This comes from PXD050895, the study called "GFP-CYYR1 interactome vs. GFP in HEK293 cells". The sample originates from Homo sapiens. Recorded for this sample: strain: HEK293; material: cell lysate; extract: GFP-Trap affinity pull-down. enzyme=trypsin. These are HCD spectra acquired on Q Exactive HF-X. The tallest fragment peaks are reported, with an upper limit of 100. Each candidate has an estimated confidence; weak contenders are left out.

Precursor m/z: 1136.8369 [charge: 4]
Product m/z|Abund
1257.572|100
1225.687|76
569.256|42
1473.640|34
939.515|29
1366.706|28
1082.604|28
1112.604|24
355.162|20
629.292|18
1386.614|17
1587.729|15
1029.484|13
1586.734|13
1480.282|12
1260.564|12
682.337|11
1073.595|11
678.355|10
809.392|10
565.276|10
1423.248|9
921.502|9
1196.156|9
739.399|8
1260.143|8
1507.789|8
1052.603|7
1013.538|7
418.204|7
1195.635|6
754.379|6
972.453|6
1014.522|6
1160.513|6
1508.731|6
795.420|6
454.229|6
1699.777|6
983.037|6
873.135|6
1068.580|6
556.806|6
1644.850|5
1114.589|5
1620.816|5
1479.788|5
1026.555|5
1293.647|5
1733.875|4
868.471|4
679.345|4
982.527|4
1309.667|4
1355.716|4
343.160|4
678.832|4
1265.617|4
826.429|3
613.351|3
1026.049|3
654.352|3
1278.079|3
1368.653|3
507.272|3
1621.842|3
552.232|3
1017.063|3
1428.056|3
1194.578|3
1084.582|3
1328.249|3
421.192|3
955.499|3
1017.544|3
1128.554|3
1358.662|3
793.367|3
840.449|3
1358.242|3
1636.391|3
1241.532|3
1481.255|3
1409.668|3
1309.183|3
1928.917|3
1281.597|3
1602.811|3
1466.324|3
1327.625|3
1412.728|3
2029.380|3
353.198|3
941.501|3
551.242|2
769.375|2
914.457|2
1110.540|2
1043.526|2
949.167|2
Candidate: SNNLTDRIVVIPGKVEEVSLPEQVDIIISEPMGYMLFNER - confident, 99%
Modifications: none; Precursor mass error: -3.5 ppm; Backbone bonds with an ion: 22 of 39; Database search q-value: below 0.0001; Protein match: Histone-arginine methyltransferase CARM1 (CARM1, Q86X55); Residues: 228-267; Order taken from the database: S1-I8, P12-V18, P21-E22, Q23-V24, N38-R40
Ions assigned: 1257.572 is y10 | 1225.687 is b11 | 569.256 is internal PEQVD | 1473.640 is y12 | 1366.706 is b25(2+) | 1082.604 is b20(2+) | 1112.604 is b10 | 355.162 is internal PEQ | 629.292 is y10(2+) | 1386.614 is y11 | 1587.729 is y13 13C | 1029.484 is y8 | 1586.734 is y13 | 1480.282 is b27(2+) 13C | 682.337 is internal PEQVDI | 1073.595 is b20-H2O(2+) | 678.355 is y5 | 809.392 is y6 | 565.276 is y4 | 1423.248 is b26(2+) | 1013.538 is b9 | 418.204 is y3 | 1195.635 is b22(2+) | 972.453 is y7 | 1160.513 is y9 | 454.229 is internal PEQV | 983.037 is b18(2+) 13C | 873.135 is b24(3+) | 556.806 is b10(2+) | 1479.788 is b27(2+) | 1026.555 is b19(2+) 13C | 982.527 is b18(2+) | 343.160 is internal QVD | 613.351 is b11(2+) | 1026.049 is b19(2+) | 507.272 is b9(2+) | 1017.063 is b19-H2O(2+) | 1017.544 is b19-NH3(2+) | 1602.811 is y28-H2O(2+) | 914.457 is b8 | 949.167 is b26(3+)